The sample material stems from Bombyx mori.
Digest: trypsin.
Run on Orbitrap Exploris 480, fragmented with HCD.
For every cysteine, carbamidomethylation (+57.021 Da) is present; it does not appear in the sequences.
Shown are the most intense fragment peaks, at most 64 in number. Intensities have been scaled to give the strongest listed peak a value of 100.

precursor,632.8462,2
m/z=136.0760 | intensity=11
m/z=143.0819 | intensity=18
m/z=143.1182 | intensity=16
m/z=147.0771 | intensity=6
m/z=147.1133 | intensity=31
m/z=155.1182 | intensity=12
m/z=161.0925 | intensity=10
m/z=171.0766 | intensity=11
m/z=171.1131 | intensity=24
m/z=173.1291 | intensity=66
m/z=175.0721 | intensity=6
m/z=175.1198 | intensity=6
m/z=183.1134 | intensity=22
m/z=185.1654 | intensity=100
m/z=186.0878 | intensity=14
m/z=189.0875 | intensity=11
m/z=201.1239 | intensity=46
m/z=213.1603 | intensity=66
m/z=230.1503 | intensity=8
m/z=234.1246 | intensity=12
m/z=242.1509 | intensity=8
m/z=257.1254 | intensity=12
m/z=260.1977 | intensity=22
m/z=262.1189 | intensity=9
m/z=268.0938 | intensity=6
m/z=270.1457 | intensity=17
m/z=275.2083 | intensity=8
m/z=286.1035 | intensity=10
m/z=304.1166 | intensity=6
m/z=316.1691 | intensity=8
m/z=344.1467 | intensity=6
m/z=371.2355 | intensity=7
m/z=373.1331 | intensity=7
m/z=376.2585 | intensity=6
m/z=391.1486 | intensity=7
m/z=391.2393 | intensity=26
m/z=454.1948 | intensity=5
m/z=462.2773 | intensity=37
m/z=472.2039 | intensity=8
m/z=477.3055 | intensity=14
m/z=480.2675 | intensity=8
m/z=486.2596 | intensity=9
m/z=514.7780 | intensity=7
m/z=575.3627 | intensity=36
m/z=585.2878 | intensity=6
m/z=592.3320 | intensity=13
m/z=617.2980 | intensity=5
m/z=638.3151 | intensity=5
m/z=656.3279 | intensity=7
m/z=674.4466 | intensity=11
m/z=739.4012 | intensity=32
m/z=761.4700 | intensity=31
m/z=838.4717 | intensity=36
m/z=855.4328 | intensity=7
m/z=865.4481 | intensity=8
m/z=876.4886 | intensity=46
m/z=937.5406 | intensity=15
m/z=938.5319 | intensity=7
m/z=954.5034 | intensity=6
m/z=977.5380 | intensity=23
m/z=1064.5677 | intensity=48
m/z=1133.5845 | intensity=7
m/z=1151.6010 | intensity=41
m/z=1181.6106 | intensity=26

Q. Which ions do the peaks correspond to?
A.
m/z 147.1133: y1 +K
m/z 260.1977: y2 +L
m/z 391.2393: y3 +M
m/z 462.2773: y4 +A
m/z 575.3627: y5 +L
m/z 876.4886: y8 +DSV
m/z 977.5380: y9 +T
m/z 1064.5677: y10 +S
m/z 1151.6010: y11 +S
m/z 201.1239: b2 +LS
m/z 480.2675: y9-18^2+
m/z 1133.5845: y11-18
m/z 183.1134: b2-18
m/z 270.1457: b3-18
m/z 173.1291: a2
m/z 147.0771: internal SS-28
m/z 161.0925: internal ST-28
m/z 171.0766: internal ST-18
m/z 175.0721: internal SS
m/z 189.0875: internal ST
m/z 286.1035: internal STD-18
m/z 304.1166: internal STD
m/z 316.1691: internal LAM
m/z 391.1486: internal SSTD

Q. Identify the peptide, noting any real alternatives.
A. LSSTDSVLAMLK [0.99]
Another precursor seems to contribute: VLVAANFDEVVFDTTKK, 3+, precursor 632.68. Ions: b2 213.1603, y2 275.2083, y3 376.2585, y4 477.3055, y5 592.3320, y6 739.4012, y7 838.4717, y8 937.5406, y10 1181.6106